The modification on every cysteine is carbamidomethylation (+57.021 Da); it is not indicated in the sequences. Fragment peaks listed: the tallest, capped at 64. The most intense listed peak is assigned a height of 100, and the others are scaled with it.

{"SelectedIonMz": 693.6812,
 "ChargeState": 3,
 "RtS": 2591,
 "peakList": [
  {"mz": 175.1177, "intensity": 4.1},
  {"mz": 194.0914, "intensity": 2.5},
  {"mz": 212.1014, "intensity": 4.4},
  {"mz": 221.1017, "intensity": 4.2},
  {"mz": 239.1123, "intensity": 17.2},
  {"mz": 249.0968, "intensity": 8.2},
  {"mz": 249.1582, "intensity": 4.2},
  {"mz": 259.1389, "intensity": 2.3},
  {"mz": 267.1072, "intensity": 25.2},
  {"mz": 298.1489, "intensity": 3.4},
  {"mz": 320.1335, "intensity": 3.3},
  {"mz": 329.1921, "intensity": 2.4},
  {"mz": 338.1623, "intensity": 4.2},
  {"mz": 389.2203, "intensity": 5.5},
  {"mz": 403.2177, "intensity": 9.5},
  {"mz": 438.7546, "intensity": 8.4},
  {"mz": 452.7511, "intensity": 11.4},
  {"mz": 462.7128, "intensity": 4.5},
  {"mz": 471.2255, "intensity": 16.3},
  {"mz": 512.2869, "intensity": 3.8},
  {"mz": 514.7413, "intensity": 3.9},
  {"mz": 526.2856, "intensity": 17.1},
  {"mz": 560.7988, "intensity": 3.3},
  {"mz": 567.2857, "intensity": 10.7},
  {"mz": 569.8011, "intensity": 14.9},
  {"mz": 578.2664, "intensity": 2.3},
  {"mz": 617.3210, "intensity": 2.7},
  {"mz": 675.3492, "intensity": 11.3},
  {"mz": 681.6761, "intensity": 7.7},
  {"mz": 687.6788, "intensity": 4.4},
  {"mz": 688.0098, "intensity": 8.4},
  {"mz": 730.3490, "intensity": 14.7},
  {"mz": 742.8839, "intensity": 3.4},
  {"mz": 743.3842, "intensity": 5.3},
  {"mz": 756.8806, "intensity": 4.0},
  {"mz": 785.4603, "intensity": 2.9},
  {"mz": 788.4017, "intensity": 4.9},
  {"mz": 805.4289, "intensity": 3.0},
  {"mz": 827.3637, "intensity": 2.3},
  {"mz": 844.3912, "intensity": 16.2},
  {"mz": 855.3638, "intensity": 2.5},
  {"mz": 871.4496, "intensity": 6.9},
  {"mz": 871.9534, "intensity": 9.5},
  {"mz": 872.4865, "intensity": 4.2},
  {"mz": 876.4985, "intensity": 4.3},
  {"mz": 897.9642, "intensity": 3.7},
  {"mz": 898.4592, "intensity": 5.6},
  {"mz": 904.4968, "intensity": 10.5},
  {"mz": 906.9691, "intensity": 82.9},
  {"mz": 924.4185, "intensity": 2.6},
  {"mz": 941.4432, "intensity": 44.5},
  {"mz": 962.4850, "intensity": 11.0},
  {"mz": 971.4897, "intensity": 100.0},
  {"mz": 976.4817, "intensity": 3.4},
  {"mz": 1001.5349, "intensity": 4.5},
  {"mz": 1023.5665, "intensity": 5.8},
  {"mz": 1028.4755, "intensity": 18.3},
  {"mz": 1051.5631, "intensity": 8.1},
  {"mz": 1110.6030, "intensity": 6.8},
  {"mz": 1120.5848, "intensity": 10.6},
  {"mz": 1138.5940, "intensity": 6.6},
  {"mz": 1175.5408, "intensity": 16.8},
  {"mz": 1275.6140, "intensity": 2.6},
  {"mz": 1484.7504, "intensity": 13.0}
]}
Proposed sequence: HEATRPLVFSPNYYQTR
Est. probability: 0.99
Chemical formula: C94H139N27O27 | Monoisotopic mass: 2078.0334 Da | Mass error: -5.6 ppm | Intensity explained: 91% | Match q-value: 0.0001
Identified fragments: 971.4897 is y16²⁺, 906.9691 is y15²⁺, 941.4432 is y7, 267.1072 is b2, 1028.4755 is y8, 239.1123 is a2, 526.2856 is b9²⁺, 1175.5408 is y9, 471.2255 is y7²⁺, 844.3912 is y6, 569.8011 is b10²⁺, 730.3490 is y5, 1484.7504 is y12, 452.7511 is b8²⁺, 675.3492 is b12²⁺, 962.4850 is y16-H2O²⁺, 567.2857 is y4, 1120.5848 is b10-H2O, 904.4968 is b8, 403.2177 is b7²⁺, 871.9534 is y14²⁺ isotope, 688.0098 is precursor-NH3³⁺, 249.0968 is b2-H2O, 1051.5631 is b9, 871.4496 is y14²⁺, 1110.6030 is a10, 1138.5940 is b10, 1023.5665 is a9, 898.4592 is y15-NH3²⁺, 743.3842 is y12²⁺ isotope, 788.4017 is b7-NH3, 462.7128 is y7-NH3²⁺, 687.6788 is precursor-H2O³⁺, 212.1014 is internal PN, 876.4985 is a8, 338.1623 is b6-NH3²⁺, 175.1177 is y1, 756.8806 is b13²⁺, 514.7413 is y8²⁺, 897.9642 is y15-H2O²⁺, 742.8839 is y12²⁺, 298.1489 is b5²⁺, 560.7988 is b10-H2O²⁺, 320.1335 is b3-H2O, 805.4289 is b7, 924.4185 is y7-NH3, 329.1921 is internal ATR, 259.1389 is y2-NH3, 578.2664 is b5-NH3, 827.3637 is y6-NH3

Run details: Proteins were subjected to digestion with trypsin. Acquisition: HCD on Orbitrap Fusion Lumos.